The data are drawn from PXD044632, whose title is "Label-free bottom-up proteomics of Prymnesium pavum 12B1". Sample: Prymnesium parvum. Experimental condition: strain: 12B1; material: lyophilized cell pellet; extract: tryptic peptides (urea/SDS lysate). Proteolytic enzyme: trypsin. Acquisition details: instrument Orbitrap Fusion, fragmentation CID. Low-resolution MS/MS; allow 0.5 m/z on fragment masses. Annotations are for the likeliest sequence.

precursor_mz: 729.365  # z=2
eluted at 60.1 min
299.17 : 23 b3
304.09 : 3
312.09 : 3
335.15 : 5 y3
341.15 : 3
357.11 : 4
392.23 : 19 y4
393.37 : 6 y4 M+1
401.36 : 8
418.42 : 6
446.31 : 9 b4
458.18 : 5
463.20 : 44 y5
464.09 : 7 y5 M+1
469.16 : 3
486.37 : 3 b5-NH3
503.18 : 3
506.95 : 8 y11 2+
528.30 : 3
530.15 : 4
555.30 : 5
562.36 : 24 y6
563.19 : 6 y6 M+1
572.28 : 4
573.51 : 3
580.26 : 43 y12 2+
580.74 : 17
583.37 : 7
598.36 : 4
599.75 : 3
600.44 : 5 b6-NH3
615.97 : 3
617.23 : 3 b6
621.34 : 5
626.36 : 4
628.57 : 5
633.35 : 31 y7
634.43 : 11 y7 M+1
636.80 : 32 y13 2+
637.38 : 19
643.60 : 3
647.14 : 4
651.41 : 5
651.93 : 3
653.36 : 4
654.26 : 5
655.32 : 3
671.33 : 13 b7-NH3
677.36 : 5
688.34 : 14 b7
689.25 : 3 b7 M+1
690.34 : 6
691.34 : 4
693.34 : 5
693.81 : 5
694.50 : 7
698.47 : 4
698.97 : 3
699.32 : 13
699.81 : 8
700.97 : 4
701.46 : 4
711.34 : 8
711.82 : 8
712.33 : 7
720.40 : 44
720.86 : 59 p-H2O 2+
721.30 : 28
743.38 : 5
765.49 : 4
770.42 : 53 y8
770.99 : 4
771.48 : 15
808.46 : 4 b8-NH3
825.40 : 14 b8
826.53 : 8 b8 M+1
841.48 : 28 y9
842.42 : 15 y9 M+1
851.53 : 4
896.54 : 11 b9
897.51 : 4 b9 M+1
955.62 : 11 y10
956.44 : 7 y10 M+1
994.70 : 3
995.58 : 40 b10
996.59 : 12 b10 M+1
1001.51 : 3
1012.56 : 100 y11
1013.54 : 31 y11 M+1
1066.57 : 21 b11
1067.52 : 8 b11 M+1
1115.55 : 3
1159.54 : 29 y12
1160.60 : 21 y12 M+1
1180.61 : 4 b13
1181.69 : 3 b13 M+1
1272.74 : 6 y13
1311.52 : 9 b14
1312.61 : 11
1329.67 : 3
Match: ANLFGNAHAVAGGMK
Confidence: 99%
Mods: none
Molecular formula: C63H100N20O18S
Monoisotopic mass: 1456.7245 Da
Bond coverage: 13 of 14
Organism: Prymnesium parvum
Neutral mass: 1456.715 Da
Stretches of unproven order: A1-N2